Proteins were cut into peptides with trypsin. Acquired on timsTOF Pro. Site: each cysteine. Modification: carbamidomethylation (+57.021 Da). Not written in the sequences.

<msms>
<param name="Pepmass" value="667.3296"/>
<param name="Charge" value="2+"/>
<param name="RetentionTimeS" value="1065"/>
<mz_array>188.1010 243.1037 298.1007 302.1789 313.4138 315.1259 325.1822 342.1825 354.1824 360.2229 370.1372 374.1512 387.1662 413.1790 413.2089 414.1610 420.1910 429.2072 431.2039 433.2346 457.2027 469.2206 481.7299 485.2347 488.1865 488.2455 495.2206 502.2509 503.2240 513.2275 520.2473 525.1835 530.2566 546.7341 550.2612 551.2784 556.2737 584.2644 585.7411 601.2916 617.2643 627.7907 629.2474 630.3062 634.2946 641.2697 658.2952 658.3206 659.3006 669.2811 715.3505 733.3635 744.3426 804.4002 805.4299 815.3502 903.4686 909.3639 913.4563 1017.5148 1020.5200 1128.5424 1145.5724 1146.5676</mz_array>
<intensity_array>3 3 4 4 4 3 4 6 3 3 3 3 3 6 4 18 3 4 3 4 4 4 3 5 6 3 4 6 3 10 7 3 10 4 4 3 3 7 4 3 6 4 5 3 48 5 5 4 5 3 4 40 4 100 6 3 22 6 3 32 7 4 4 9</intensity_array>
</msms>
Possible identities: {"TSGANVAVNCNVK": "99%"}
Chemical formula: C53H92N18O20S
Theoretical neutral mass: 1332.6456 Da
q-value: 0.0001
Protein: Phospholipid transfer protein (pltp, A0A6P6PK12)
Residues: 341-353
Peaks accounted for: y3 (360.2229) | y5 (634.2946) | y6 (733.3635) | y7 (804.4002) | y8 (903.4686) | y9 (1017.5148) | y11 (1145.5724) | b6 (530.2566) | b7 (601.2916) | y4-NH3 (503.2240) | y5-NH3 (617.2643) | y11-NH3 (1128.5424) | b5-H2O (413.1790) | b5-NH3 (414.1610) | b6-NH3 (513.2275) | b7-NH3 (584.2644) | parent-H2O++ (658.3206)